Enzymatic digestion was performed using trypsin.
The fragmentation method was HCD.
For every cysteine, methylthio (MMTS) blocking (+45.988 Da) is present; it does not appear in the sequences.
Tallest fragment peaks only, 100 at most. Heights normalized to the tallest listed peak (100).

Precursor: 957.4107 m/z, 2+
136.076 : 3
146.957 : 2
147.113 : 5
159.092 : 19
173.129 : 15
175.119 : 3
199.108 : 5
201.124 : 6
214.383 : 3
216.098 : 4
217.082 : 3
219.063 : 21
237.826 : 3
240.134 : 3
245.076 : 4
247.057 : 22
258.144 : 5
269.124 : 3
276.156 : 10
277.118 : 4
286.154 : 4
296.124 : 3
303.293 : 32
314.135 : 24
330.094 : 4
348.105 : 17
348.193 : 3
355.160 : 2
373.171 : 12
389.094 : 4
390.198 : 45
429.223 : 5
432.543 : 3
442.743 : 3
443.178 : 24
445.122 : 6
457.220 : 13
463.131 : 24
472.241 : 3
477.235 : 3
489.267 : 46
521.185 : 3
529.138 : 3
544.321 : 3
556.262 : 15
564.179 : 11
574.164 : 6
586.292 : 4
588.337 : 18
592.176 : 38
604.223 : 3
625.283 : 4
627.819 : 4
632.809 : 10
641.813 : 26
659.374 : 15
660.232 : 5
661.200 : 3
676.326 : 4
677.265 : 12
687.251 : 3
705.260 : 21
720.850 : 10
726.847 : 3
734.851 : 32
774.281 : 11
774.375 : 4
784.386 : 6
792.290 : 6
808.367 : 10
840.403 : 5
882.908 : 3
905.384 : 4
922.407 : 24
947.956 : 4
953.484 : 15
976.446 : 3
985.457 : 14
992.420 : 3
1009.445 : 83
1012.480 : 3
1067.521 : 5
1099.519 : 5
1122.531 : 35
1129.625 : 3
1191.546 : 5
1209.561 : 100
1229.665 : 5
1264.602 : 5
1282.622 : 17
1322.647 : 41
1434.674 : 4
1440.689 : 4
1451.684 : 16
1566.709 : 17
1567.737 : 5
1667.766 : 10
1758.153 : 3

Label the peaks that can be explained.
y11	1209.561
y9	1009.445
y4	489.267
y3	390.198
y12	1322.647
b5	592.176
y10	1122.531
b4	463.131
y8	922.407
int PTDE	443.178
int PTD	314.135
b2	247.057
a2	219.063
b6	705.260
y5	588.337
b3	348.105
y14	1566.709
y13	1451.684
int PTDEL	556.262
y6	659.374
int LS-CO	173.129
a6	677.265
y3-NH3	373.171
b7-H2O	774.281
a5	564.179
y15	1667.766
y7	808.367
y2	276.156
int LS	201.124
b4-H2O	445.122
b5-H2O	574.164
b7	792.290
y2-H2O	258.144
y11-H2O	1191.546
int PT	199.108
y1	147.113
b8	905.384
b3-H2O	330.094
int DE	245.076
y13-NH3	1434.674
y16(2+)	882.908
int TD	217.082
b6-H2O	687.251
y4-NH3	472.241
int PTD-H2O	296.124

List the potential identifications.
{"CPTDELSLSNCAVVNEK": "very strong"}

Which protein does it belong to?
Vesicle-fusing ATPase (Nsf, P46460), residues 11 to 27.

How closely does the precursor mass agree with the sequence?
The theoretical value, m/z 957.4092, yields a relative error of +1.5 ppm.